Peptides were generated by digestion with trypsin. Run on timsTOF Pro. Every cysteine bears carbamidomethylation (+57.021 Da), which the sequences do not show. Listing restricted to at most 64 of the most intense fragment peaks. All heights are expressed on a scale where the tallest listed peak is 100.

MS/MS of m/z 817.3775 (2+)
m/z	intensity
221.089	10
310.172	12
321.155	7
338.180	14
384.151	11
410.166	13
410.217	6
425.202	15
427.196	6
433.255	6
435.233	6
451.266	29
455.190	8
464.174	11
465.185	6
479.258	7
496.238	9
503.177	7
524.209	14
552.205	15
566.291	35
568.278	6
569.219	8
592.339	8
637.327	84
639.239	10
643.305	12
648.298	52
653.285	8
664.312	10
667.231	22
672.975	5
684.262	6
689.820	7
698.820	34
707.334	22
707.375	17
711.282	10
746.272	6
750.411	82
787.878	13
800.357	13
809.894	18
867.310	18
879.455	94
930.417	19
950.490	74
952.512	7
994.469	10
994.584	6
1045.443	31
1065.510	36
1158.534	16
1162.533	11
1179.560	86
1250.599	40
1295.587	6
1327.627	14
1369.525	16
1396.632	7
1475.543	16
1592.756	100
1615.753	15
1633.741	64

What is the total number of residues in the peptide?
The peptide is 14 residues long.

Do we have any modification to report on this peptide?
Modifications to report: none.

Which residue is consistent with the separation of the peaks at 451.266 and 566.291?
Subtraction gives 115.025, which matches the residue mass of aspartate (D) (115.027).

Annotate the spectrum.
y2+ at 338.180; y3+ at 451.266; y4+ at 566.291; y5+ at 637.327; y6+ at 750.411; y7+ at 879.455; y8+ at 950.490; y9+ at 1065.510; y10+ at 1179.560; y11+ at 1250.599; y12++ at 707.334; b2+ at 221.089; b3+ at 384.151; b4+ at 455.190; b6+ at 684.262; y2-NH3+ at 321.155; y3-H2O+ at 433.255; y10-NH3+ at 1162.533; y12-NH3+ at 1396.632; y12-NH3++ at 698.820; b5-NH3+ at 552.205; b6-NH3+ at 667.231; b8-NH3+ at 867.310; a4+ at 427.196; prec+ at 1633.741; int(YAND) at 464.174

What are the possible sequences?
YGYANDAEIADLYR
Chance of being right: 99%

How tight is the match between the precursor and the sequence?
The m/z should be 817.3783 in theory, so the error is -1.0 ppm.

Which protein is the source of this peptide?
alpha-glucosidase (LOC113068422, A0A6P6MKX0, Carassius auratus), residues 1208 to 1221.

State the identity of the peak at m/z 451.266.
Assignment for m/z 451.266: y3+, i.e. the last 3 residues (LYR), charge 1+.

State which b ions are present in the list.
b2, b3, b4 and b6.